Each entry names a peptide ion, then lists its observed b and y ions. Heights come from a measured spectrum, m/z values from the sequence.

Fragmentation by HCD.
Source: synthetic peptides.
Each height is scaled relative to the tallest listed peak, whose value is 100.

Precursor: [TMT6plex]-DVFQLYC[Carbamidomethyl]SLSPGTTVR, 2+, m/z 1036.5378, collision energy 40
175.12	35	y1
274.19	7	y2
345.20	100	b1
375.24	2	y3
444.27	41	b2
476.28	2	y4
533.30	2	y5
591.33	30	b3
630.36	18	y6
717.39	10	y7
719.39	42	b4
830.47	5	y8
832.48	20	b5
917.51	7	y9
995.54	8	b6
1077.54	9	y10
1155.57	2	b7
1240.60	11	y11
1242.60	3	b8
1353.68	7	y12
1481.74	4	y13
1628.81	4	y14
1727.88	4	y15

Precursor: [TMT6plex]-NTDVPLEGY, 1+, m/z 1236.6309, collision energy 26
344.21	4	b1
445.26	4	b2
560.29	72	b3
578.28	12	y5
659.36	100	b4
677.35	2	y6
756.41	6	b5
869.49	16	b6
998.54	38	b7
1055.56	10	b8

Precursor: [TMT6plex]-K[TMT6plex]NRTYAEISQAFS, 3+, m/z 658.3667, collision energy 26
106.05	3	y1
253.12	41	y2
324.16	3	y3
661.39	15	b7^2
717.93	15	b8^2
761.44	23	b9^2
825.47	64	b10^2
860.99	100	b11^2
934.53	3	b12^2

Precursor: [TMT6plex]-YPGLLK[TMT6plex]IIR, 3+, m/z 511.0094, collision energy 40
175.12	47	y1
288.20	4	y2
379.78	1	y4^2
393.23	41	b1
401.29	4	y3
436.32	2	y5^2
492.86	1	y6^2
521.37	5	y7^2
547.31	20	b3
565.87	54	b6^2
569.90	100	y8^2
622.41	19	b7^2
660.39	23	b4
678.95	10	b8^2
758.54	3	y4
773.48	6	b5
871.63	3	y5
1041.73	4	y7
1138.79	14	y8